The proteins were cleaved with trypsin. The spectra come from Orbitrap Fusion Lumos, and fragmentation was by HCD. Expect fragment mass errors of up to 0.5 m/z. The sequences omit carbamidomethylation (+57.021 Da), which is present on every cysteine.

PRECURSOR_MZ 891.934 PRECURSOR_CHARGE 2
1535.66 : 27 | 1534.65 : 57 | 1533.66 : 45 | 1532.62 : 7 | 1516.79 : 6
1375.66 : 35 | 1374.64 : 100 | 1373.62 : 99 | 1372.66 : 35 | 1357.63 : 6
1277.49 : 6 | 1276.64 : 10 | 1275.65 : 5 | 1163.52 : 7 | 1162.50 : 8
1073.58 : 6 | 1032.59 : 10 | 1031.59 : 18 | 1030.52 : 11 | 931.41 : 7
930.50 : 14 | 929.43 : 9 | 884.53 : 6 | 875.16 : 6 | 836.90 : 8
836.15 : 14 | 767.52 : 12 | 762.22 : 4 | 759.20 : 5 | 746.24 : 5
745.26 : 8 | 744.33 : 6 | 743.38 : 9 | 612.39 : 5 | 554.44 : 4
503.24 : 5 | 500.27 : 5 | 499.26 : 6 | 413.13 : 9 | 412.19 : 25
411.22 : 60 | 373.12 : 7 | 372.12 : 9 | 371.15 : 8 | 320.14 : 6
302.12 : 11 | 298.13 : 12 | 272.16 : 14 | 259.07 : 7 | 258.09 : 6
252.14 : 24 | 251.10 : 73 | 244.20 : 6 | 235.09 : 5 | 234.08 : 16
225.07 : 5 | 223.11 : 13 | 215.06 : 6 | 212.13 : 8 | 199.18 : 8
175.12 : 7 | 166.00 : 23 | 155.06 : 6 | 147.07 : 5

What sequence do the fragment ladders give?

For precursor m/z 891.934 and charge 2+: neutral mass 1781.853 Da.

y ions in order from the C-terminus, measured from water plus a proton (19.018):
y1 175.12: +156.10 = R
y2 272.16: +97.04 = P
y3 371.15: +98.99 = V
y4 499.26: +128.11 = K/Q
y5 612.39: +113.13 = L/I
y6 743.38: +130.99 = M
y7 929.43: +186.05 = W
y8 1030.52: +101.09 = T
y10 1275.65: +245.13 = a gap, perhaps M + N
y11 1372.66: +97.01 = P
y12 1532.62: +159.96 = C(+57.02)
Step from the last y ion to MH+: 250.24 = a gap, perhaps H + L/I, or S + Y

b series (read from the N-terminus; start 1.007, a proton):
b2 251.10: +250.09 = a gap, perhaps H + L/I, or S + Y
b3 411.22: +160.12 = C(+57.02)

The steps fix (250.09 Da)CP(245.13 Da)TWML(K/Q)VPR, where a mass stands for residues that they leave open. Any L could be I.

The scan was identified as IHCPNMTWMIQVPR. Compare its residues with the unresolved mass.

250.09: IH, 250.143 by calculation
245.13: NM, 245.083 by calculation
The whole peptide comes to 1781.853 Da, against 1781.853 measured.

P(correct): 0.99
Ion assignments:
175.12  y1
272.16  y2
371.15  y3
499.26  y4
612.39  y5
743.38  y6
929.43  y7
1030.52  y8
1275.65  y10
1372.66  y11
1532.62  y12
251.10  b2
411.22  b3
234.08  b2-NH3
223.11  a2